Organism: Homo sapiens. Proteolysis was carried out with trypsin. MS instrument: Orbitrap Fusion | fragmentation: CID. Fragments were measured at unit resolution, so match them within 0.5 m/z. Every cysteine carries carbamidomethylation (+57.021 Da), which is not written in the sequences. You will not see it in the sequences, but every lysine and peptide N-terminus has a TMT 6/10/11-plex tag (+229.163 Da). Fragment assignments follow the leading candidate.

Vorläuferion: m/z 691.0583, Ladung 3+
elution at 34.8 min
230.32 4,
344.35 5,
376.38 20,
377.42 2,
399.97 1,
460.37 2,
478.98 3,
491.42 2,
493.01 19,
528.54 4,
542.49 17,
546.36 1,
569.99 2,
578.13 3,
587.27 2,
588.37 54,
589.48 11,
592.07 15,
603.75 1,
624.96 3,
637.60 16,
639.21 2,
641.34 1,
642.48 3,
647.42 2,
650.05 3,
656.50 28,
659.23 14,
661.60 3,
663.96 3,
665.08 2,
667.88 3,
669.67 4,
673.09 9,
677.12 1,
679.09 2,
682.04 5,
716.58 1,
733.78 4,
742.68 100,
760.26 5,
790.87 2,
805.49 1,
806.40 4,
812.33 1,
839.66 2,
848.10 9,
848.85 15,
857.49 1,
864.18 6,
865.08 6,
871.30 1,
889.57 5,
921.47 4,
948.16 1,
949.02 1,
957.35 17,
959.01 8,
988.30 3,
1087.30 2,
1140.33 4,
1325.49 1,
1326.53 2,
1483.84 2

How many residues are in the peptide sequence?
Residues: 13.

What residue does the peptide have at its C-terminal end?
Lysine, written K.

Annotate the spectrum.
376.38 [y1 +K]; 491.42 [y2 +D]; 588.37 [y3 +P]; 889.57 [y6 +EGD]; 637.60 [y10^2+]; 344.35 [b1 +N]; 493.01 [b5^2+]; 542.49 [b6^2+ +V]; 592.07 [b7^2+ +V]; 656.50 [b8^2+ +E]; 742.68 [b10^2+ +GD]; 848.85 [b12^2+ +PD]; 377.42 [y1 isotope]; 589.48 [y3 isotope]

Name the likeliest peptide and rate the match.
#1 NPKGEVVEGDPDK (99%)

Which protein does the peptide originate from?
Mitochondrial import inner membrane translocase subunit TIM44 (TIMM44, O43615), residues 403 to 415.

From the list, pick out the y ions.
y1, y2, y3, y6 and y10.

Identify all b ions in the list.
b1, b5, b6, b7, b8, b10 and b12.

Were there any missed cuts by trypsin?
1 found, after K3.